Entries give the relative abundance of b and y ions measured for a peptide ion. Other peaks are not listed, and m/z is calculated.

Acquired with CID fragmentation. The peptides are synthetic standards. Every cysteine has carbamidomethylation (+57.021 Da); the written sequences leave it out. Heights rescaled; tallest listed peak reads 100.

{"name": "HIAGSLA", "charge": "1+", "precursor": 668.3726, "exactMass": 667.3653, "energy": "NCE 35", "Mz": [251.1503, 290.1711, 322.1874, 379.2088, 418.2296, 466.2408, 531.3137, 579.3250], "rel": [36, 2, 7, 8, 16, 29, 9, 100], "assignment": ["b2", "y3", "b3", "b4", "y5", "b5", "y6", "b6"]}

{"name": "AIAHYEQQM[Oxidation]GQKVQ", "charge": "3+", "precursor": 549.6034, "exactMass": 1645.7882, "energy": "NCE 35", "Mz": [185.1284, 246.1448, 353.6812, 374.2398, 393.2245, 407.1981, 417.7105, 471.2274, 481.7398, 502.2984, 559.3198, 573.2559, 637.2852, 685.3304, 696.3223, 701.3326, 706.3552, 731.8408, 750.8668, 813.3890, 834.4138, 941.4476], "rel": [1, 3, 9, 7, 3, 6, 9, 29, 11, 9, 30, 6, 11, 10, 2, 13, 16, 9, 100, 10, 2, 5], "assignment": ["b2", "y2", "y6^2", "y3", "b4", "b7^2", "y7^2", "b8^2", "y8^2", "y4", "y5", "b10^2", "b11^2", "b6", "y11^2", "b12^2", "y6", "y12^2", "b13^2", "b7", "y7", "b8"]}

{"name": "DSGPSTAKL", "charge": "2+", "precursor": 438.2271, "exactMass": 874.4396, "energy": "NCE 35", "Mz": [132.1019, 203.0663, 260.1969, 308.6869, 331.2340, 337.1976, 357.1405, 372.6798, 380.7136, 432.2816, 444.1725, 519.3137, 545.2202, 616.3665, 673.3879, 744.3522], "rel": [11, 33, 30, 30, 17, 32, 4, 15, 12, 8, 1, 8, 7, 68, 100, 57], "assignment": ["y1", "b2", "y2", "y6^2", "y3", "y7^2", "b4", "b8^2", "y8^2", "y4", "b5", "y5", "b6", "y6", "y7", "b8"]}

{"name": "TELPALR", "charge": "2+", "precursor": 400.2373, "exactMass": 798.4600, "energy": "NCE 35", "Mz": [228.6501, 231.0975, 285.1921, 344.1816, 359.2401, 456.2929, 569.3770, 625.3555, 698.4196], "rel": [1, 76, 10, 50, 1, 97, 100, 1, 2], "assignment": ["y4^2", "b2", "y5^2", "b3", "y3", "y4", "y5", "b6", "y6"]}

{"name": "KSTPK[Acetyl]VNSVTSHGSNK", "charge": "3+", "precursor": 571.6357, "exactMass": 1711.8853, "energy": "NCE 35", "Mz": [216.1343, 261.1557, 271.6377, 292.6738, 315.1537, 317.1819, 342.2080, 348.1878, 365.6776, 399.2294, 405.2092, 414.2347, 415.2118, 442.7455, 458.7278, 492.2797, 515.7493, 542.2681, 542.8035, 565.2834, 584.3402, 586.3195, 629.3002, 650.3362, 654.8489, 683.4086, 698.8626, 726.8757, 730.3478, 749.3864, 783.8972, 792.9025, 797.4516, 829.4163, 884.4836, 916.4483, 983.5520, 1030.4912, 1084.5997, 1129.5596, 1171.6317], "rel": [3, 2, 4, 2, 4, 6, 5, 3, 10, 2, 14, 2, 5, 14, 9, 3, 10, 13, 11, 36, 8, 5, 17, 5, 3, 14, 69, 3, 60, 32, 36, 100, 11, 8, 11, 7, 8, 7, 1, 2, 2], "assignment": ["b2", "y2", "y5^2", "b5^2", "y6^2", "b3", "b6^2", "y3", "y7^2", "b7^2", "y4", "b4", "y8^2", "b8^2", "y9^2", "b9^2", "y10^2", "y5", "b10^2", "y11^2", "b5", "b11^2", "y6", "y12^2", "b12^2", "b6", "y13^2", "b14^2", "y7", "y14^2", "b15^2", "y15^2", "b7", "y8", "b8", "y9", "b9", "y10", "b10", "y11", "b11"]}

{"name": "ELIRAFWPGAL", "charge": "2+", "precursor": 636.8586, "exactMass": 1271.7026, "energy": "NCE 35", "Mz": [356.2180, 357.2133, 458.7556, 507.2820, 512.3191, 515.7953, 535.7927, 543.2925, 571.3113, 583.3562, 690.3610, 730.4246, 916.5040, 917.4992, 1030.5833, 1070.5781, 1141.6152], "rel": [2, 75, 2, 3, 3, 3, 3, 26, 75, 4, 1, 23, 100, 49, 2, 2, 2], "assignment": ["b3", "y4", "b7^2", "b8^2", "b4", "y9^2", "b9^2", "y5", "b10^2", "b5", "y6", "b6", "b7", "y8", "y9", "b9", "b10"]}

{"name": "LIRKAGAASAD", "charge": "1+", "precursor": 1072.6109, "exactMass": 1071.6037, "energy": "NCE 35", "Mz": [383.2765, 511.3715, 562.2467, 582.4086, 639.4301, 690.3417, 710.4672, 781.5043, 846.4428, 868.5363, 939.5734, 959.5269], "rel": [11, 17, 2, 6, 7, 17, 9, 11, 12, 9, 100, 8], "assignment": ["b3", "b4", "y7", "b5", "b6", "y8", "b7", "b8", "y9", "b9", "b10", "y10"]}